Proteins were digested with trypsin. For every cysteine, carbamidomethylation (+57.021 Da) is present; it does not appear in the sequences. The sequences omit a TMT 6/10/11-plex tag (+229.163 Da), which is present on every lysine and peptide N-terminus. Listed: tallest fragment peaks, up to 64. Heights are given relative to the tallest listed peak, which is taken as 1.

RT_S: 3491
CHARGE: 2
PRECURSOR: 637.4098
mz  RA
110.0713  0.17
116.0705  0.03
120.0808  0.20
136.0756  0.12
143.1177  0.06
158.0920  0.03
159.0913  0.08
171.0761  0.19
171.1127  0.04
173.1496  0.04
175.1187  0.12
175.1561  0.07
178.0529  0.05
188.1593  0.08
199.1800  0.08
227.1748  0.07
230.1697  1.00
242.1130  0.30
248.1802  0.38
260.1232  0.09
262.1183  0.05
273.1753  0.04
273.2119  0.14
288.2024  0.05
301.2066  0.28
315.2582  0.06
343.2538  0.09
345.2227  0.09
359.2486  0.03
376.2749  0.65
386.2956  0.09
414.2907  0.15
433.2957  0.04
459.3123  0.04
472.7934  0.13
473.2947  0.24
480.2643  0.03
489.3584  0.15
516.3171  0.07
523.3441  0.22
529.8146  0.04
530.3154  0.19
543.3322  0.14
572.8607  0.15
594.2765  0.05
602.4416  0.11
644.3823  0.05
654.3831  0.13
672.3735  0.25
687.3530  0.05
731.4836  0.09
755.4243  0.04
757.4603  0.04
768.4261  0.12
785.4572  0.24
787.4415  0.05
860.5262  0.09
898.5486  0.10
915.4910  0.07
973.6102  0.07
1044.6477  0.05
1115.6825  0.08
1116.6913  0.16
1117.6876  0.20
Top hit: AIEELLK (50%) or ALEELLK (50%)
Assignments, taking the likeliest candidate: 376.2749: y1; 489.3584: y2; 602.4416: y3; 731.4836: y4; 860.5262: y5; 973.6102: y6; 301.2066: b1; 414.2907: b2; 543.3322: b3; 672.3735: b4; 785.4572: b5; 898.5486: b6; 359.2486: y1-NH3; 273.2119: a1; 386.2956: a2; 644.3823: a4; 757.4603: a5; 230.1697: intact tag